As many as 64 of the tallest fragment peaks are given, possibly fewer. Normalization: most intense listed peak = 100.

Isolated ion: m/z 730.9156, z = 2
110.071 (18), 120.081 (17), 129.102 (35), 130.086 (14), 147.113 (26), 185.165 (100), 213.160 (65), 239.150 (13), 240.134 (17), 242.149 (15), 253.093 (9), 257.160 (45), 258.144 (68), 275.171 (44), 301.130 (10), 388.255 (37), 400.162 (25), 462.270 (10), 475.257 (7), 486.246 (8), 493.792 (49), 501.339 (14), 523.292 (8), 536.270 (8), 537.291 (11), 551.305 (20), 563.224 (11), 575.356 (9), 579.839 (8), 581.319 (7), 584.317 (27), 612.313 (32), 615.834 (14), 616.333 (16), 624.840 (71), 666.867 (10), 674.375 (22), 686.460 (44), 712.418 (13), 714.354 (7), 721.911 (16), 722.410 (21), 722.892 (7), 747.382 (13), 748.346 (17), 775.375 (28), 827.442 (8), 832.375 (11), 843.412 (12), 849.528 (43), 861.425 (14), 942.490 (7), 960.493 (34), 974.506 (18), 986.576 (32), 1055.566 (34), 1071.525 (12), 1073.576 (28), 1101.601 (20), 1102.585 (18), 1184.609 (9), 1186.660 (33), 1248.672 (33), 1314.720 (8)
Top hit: LVFDHYGKIIQK - 0.99
Modified residues: none | Molecular formula: C70H109N17O17 | Calculated mass: 1459.8187 Da | Cleavages seen: 10 of 11 | Observed mass: 1459.817 Da
Matched peaks: y1 (147.11), y2 (275.17), y3 (388.26), y4 (501.34), y6 (686.46), y8 (986.58), y8++ (493.79), y9 (1101.60), y9++ (551.31), y10 (1248.67), y10++ (624.84), y11++ (674.38), b2 (213.16), b4 (475.26), b5 (612.31), b6 (775.38), b8 (960.49), b9 (1073.58), b9++ (537.29), b10 (1186.66), b11 (1314.72), y1-H2O (129.10), y1-NH3 (130.09), y2-H2O (257.16), y2-NH3 (258.14), y10-H2O++ (615.83), b8-H2O (942.49), b9-H2O (1055.57), a2 (185.17), a5 (584.32), a6 (747.38), prec-H2O++ (721.91), int IQ (242.15), int DH (253.09), int HY (301.13), int FDH (400.16), int YGKI (462.27), int HYGK (486.25), int FDHY (563.22), immonium H (110.07), immonium F (120.08), y10-H2O++ isotope (616.33), prec-H2O++ isotope (722.41)

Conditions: Fragmentation was carried out by HCD. Material: synthetic peptides.